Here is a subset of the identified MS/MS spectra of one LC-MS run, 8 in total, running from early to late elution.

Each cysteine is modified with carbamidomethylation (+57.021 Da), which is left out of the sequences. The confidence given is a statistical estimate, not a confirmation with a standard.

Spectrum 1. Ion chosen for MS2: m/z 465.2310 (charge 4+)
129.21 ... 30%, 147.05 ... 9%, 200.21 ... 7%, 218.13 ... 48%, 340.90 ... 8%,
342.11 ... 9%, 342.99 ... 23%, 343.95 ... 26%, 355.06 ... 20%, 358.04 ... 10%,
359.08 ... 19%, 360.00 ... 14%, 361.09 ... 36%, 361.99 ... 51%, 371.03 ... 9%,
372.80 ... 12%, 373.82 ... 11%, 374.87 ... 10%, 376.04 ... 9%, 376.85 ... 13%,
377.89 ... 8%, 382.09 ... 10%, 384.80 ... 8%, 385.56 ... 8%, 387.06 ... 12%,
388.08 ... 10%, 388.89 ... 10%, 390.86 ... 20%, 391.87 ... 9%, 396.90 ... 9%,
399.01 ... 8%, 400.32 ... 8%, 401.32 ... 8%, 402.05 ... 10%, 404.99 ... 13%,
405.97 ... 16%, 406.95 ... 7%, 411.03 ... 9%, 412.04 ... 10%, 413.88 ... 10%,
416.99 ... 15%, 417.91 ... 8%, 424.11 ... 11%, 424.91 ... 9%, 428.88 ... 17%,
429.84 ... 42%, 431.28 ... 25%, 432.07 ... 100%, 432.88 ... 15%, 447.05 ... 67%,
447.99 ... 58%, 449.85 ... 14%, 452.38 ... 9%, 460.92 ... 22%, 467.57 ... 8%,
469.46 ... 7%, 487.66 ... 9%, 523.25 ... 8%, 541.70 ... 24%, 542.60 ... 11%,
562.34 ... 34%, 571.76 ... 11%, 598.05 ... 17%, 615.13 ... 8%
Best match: QSENRPTAAADAAKGGDAK 99%
Formula: C74H124N26O30; Protein match: Uncharacterized protein (KEC54_21510, A0AAX3WC83)
Interpreted peaks: 147.05 -> y1, 200.21 -> y2-H2O, 218.13 -> y2, 416.99 -> y9^2, 447.05 -> y5, 452.38 -> y10^2, 460.92 -> precursor-H2O^4, 467.57 -> y15^3, 469.46 -> b9-H2O^2, 487.66 -> y11^2, 523.25 -> y12^2, 562.34 -> b11-H2O^2

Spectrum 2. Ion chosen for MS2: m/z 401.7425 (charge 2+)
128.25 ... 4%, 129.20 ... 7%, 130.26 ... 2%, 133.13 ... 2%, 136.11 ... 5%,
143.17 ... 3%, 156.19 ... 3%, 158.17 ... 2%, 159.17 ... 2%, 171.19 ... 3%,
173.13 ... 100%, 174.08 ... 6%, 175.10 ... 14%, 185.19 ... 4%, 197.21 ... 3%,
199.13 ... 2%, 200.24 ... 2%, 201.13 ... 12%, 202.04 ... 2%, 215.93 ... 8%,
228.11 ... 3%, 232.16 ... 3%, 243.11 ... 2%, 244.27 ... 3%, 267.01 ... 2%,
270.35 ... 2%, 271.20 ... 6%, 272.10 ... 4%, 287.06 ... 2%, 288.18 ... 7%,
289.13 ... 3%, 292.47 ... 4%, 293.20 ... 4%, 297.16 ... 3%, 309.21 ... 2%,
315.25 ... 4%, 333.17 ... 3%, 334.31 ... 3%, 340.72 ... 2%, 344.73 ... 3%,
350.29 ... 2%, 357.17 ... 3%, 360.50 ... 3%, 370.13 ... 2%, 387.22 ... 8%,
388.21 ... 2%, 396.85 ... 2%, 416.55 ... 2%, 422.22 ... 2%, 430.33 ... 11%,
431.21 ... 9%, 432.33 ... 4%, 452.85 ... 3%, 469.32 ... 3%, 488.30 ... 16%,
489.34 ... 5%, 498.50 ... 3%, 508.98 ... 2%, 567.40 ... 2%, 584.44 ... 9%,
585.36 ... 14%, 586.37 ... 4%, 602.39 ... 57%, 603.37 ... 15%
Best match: SLNTVLR 99%
Formula: C34H63N11O11
Interpreted peaks: 173.13 -> a2, 175.10 -> y1, 201.13 -> b2, 271.20 -> y2-NH3, 288.18 -> y2, 297.16 -> b3-H2O, 387.22 -> y3, 488.30 -> y4, 489.34 -> y4+i, 585.36 -> y5-NH3, 586.37 -> y5-NH3+i, 602.39 -> y5, 603.37 -> y5+i

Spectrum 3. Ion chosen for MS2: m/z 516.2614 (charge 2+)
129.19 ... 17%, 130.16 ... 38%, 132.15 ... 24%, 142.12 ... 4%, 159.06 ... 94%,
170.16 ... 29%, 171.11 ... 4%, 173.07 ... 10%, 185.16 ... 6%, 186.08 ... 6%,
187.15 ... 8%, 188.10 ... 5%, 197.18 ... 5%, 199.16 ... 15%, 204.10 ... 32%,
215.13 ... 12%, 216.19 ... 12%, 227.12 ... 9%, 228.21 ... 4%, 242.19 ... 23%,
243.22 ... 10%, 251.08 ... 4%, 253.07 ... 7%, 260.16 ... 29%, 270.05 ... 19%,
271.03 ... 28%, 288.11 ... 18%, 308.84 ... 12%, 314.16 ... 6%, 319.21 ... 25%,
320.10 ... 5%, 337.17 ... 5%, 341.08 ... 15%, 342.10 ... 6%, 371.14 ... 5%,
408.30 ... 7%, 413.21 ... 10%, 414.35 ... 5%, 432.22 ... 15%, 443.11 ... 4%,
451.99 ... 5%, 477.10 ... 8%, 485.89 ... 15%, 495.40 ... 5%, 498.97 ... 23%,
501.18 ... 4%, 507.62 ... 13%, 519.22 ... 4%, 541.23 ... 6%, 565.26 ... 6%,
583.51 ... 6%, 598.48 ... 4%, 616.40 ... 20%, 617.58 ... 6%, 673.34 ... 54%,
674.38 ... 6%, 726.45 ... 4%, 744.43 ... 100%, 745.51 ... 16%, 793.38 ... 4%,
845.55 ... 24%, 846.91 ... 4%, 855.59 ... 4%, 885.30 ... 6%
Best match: WTAGPSIDGK 99%
Formula: C46H70N12O15
Interpreted peaks: 129.19 -> y1-H2O, 130.16 -> y1-NH3, 186.08 -> y2-H2O, 187.15 -> y2-NH3, 204.10 -> y2, 260.16 -> a2, 270.05 -> b2-H2O, 288.11 -> b2, 308.84 -> y6^2, 319.21 -> y3, 337.17 -> y7^2, 341.08 -> b3-H2O, 432.22 -> y4, 501.18 -> y5-H2O, 519.22 -> y5, 616.40 -> y6, 617.58 -> y6+i, 673.34 -> y7, 674.38 -> y7+i, 726.45 -> y8-H2O, 744.43 -> y8, 745.51 -> y8+i, 845.55 -> y9, 885.30 -> b9

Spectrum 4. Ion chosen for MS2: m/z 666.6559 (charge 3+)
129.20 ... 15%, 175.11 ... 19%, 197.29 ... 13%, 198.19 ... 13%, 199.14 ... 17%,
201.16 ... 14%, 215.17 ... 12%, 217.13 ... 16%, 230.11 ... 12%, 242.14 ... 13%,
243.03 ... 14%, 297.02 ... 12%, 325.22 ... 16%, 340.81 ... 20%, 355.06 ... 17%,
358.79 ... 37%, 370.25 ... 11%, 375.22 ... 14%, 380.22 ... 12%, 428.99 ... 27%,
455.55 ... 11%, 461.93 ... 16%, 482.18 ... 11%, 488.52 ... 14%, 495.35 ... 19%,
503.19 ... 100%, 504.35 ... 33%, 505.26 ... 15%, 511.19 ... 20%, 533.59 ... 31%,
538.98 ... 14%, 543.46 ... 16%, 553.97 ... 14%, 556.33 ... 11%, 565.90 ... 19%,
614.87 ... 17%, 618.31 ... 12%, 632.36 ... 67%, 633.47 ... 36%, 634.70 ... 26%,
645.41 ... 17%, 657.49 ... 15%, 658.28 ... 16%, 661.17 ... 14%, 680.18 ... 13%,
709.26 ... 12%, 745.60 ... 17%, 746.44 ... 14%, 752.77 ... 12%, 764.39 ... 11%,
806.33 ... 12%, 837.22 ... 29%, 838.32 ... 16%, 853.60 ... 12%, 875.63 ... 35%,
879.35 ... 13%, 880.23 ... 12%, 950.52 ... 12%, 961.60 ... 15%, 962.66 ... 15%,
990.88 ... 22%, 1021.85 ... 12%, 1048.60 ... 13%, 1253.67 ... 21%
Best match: GAIAGSHENLSSELEGAAER 99%
Formula: C81H132N26O33
Interpreted peaks: 129.20 -> b2, 175.11 -> y1, 242.14 -> b3, 370.25 -> b5, 375.22 -> y3, 503.19 -> y5, 504.35 -> y5+i, 553.97 -> b12-H2O^2, 632.36 -> y6, 633.47 -> y6+i, 745.60 -> y7, 837.22 -> b9, 838.32 -> b9+i, 879.35 -> y17^2, 950.52 -> b10, 961.60 -> y9, 1048.60 -> y10, 1253.67 -> b13

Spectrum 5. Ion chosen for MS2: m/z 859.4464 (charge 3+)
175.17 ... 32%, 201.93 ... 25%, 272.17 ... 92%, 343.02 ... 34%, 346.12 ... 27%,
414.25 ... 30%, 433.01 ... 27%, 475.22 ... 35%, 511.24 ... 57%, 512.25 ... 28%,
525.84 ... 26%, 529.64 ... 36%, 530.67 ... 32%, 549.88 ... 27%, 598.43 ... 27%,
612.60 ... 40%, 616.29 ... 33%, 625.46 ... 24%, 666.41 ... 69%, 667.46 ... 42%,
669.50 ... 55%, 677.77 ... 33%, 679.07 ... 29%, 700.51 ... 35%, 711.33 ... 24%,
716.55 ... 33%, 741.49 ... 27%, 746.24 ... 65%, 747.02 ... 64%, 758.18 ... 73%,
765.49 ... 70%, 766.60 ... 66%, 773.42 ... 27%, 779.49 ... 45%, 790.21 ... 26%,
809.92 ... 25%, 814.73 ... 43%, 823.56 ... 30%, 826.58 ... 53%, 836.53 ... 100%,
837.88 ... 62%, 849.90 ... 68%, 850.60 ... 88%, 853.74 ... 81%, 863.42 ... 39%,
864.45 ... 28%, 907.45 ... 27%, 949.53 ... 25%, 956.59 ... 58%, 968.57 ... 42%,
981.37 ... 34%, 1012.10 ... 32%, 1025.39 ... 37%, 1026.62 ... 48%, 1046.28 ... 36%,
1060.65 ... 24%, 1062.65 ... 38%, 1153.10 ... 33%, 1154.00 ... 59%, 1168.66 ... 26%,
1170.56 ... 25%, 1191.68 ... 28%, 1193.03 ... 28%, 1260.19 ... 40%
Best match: LKGHTNSYGEQGIELLAVHAGEPR 90%
Formula: C112H178N34O36
Interpreted peaks: 175.17 -> y1, 272.17 -> y2, 666.41 -> y6, 758.18 -> b14^2, 765.49 -> y7, 779.49 -> y22^3, 809.92 -> y15^2, 814.73 -> b15^2, 836.53 -> y8, 853.74 -> precursor-H2O^3, 949.53 -> y9, 1062.65 -> y10, 1153.10 -> b22^2, 1191.68 -> y11, 1193.03 -> b23-H2O^2 or b23-NH3^2

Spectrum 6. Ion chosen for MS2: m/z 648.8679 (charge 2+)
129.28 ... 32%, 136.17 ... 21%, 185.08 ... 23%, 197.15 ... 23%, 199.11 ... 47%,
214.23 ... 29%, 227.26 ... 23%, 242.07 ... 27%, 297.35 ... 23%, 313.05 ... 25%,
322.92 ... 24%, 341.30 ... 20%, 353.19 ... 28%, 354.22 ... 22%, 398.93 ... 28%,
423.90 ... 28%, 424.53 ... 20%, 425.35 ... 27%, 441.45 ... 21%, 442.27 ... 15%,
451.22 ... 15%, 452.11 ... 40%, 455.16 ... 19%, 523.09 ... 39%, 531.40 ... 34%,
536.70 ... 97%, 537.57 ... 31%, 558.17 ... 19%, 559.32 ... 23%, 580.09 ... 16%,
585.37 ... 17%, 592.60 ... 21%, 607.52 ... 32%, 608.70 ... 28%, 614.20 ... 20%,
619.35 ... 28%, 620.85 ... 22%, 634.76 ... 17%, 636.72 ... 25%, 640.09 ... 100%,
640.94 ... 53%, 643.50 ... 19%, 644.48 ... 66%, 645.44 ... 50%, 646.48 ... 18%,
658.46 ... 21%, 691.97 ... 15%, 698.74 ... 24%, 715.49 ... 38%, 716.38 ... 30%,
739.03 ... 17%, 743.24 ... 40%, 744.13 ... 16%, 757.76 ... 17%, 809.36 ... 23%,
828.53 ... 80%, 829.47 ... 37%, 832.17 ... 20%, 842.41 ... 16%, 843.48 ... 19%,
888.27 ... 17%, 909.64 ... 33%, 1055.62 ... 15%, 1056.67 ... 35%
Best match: QLAGVLAPGESVR 90%
Formula: C56H97N17O18
Interpreted peaks: 214.23 -> a2, 242.07 -> b2, 322.92 -> y6^2, 353.19 -> b4-NH3, 441.45 -> a5, 451.22 -> b5-H2O, 640.09 -> precursor-H2O^2, 644.48 -> y6, 715.49 -> y7, 828.53 -> y8, 829.47 -> y8+i, 1055.62 -> y11

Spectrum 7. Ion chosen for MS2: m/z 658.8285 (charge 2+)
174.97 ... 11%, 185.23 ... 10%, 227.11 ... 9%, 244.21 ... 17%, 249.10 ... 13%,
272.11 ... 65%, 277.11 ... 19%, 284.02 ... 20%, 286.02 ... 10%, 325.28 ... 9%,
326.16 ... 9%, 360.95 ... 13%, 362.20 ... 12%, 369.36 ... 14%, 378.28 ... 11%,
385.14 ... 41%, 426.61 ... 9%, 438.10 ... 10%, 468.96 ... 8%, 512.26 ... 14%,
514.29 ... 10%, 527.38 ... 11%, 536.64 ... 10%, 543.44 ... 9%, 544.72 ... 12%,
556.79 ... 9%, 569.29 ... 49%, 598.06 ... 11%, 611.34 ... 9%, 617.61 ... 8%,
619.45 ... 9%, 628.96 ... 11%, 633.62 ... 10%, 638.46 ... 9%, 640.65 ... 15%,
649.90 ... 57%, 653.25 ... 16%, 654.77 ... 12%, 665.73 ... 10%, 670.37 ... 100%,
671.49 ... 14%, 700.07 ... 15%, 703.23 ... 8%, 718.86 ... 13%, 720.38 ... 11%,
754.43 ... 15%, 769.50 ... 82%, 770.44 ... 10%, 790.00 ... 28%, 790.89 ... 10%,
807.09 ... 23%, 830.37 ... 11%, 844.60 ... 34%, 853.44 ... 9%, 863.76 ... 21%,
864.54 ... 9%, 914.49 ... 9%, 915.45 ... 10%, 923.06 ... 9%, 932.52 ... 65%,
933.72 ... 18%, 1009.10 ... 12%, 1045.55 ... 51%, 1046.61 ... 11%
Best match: DGVLYVTGSYSR 99%
Formula: C58H89N15O20
Interpreted peaks: 244.21 -> a3 or y2-H2O, 272.11 -> b3, 385.14 -> b4, 512.26 -> y4, 569.29 -> y5, 649.90 -> precursor-H2O^2, 670.37 -> y6, 671.49 -> y6+i, 769.50 -> y7, 770.44 -> y7+i, 914.49 -> y8-H2O, 915.45 -> y8-NH3, 932.52 -> y8, 933.72 -> y8+i, 1045.55 -> y9, 1046.61 -> y9+i

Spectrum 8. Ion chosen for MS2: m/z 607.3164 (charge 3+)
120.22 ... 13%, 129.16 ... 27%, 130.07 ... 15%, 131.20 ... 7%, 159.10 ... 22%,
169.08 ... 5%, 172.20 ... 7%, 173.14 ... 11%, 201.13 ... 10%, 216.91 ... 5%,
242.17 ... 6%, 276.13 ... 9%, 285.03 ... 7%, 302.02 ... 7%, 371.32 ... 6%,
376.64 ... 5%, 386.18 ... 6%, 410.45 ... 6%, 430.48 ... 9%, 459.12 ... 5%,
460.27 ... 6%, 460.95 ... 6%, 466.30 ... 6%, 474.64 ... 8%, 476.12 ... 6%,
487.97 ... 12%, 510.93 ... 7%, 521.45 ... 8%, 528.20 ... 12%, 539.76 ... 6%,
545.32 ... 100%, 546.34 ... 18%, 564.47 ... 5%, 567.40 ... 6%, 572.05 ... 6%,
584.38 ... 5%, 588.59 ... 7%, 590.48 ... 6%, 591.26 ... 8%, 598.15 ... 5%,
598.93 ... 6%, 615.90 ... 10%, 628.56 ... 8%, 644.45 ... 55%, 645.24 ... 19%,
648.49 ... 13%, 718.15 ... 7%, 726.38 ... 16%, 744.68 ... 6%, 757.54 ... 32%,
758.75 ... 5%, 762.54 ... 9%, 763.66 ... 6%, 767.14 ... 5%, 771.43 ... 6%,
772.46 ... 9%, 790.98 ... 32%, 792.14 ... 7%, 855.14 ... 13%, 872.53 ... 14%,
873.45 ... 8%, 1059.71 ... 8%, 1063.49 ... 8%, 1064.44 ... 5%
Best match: FKTVDGNWDLVGNNLK 99%
Formula: C82H126N22O25; Protein match: Catalase (katA, A0A1S1NVM4)
Interpreted peaks: 120.22 -> immonium F, 129.16 -> y1-H2O, 159.10 -> immonium W, 276.13 -> b2, 474.64 -> b8^2, 528.20 -> y5-NH3, 545.32 -> y5, 546.34 -> y5+i, 591.26 -> b5, 644.45 -> y6, 648.49 -> b6, 757.54 -> y7, 762.54 -> b7, 872.53 -> y8, 873.45 -> y8+i, 1063.49 -> b9, 1064.44 -> b9+i

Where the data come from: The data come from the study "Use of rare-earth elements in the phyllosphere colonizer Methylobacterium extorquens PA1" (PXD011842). Taxonomy: Methylorubrum extorquens PA1. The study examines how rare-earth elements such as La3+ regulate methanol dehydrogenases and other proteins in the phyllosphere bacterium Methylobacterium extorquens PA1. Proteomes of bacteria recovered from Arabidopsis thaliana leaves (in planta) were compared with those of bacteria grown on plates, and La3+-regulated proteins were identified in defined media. Recorded for this sample: strain: PA1; material: bacterial cells; setting: in planta (Arabidopsis thaliana phyllosphere). enzyme=trypsin. The mass spectrometer used was Orbitrap Fusion, with HCD as the fragmentation method. Fragment m/z values are accurate only to about 0.5.